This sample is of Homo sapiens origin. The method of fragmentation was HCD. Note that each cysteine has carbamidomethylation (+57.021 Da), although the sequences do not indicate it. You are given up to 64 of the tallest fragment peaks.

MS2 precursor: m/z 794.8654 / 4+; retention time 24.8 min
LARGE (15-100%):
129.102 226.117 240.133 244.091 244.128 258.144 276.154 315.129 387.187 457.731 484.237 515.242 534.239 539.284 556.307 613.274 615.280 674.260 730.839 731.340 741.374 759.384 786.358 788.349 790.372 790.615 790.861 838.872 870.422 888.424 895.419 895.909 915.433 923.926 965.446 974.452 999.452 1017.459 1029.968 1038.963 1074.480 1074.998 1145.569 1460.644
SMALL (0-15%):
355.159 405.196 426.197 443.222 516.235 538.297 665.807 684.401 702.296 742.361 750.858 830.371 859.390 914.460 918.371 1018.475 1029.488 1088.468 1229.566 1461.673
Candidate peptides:
  KDQALKDDDAETGLTDGEEKEEPKEEEK (99%)
Formula: C130H210N34O58
Monoisotopic mass: 3175.4528 Da
Share of listed intensity explained: 86%
Cleavages seen: 20 of 27
Protein: Synaptotagmin-1 (SYT1, P21579)
Taxon: Homo sapiens
Observed mass: 3175.432 Da
Order taken from the database: K1-D2, Q3-A4, G17-E19, P23-K24, E27-K28
Peaks accounted for: 759.384 y6; 129.102 y1-H2O; 974.452 y17(2+); 923.926 y16(2+); 730.839 y12(2+); 731.340 y12(2+) isotope; 1017.459 y8; 556.307 b5; 838.872 y14(2+); 790.615 precursor-NH3(4+); 258.144 y2-H2O; 387.187 y3-H2O; 790.861 precursor-NH3(4+) isotope; 276.154 y2; 534.239 y4; 244.128 b2; 315.129 internal DQA; 895.419 y15(2+); 888.424 y7; 1074.480 y19(2+); 515.242 b9(2+); 539.284 b5-NH3; 788.349 y13(2+); 457.731 b8(2+); 870.422 y7-H2O; 965.446 y17-H2O(2+); 1029.968 y18-H2O(2+); 226.117 b2-H2O; 1145.569 y9; 999.452 y8-H2O; 1038.963 y18(2+); 741.374 y6-H2O; 484.237 internal KEEP; 790.372 precursor-H2O(4+); 615.280 b11(2+); 244.091 internal DQ; 665.807 b12(2+); 405.196 y3; 1229.566 b11; 684.401 b6; 355.159 b3-NH3; 443.222 b4; 914.460 b8; 538.297 b5-H2O; 830.371 y14-NH3(2+); 1029.488 b9; 426.197 b4-NH3; 742.361 y6-NH3; 750.858 b14(2+)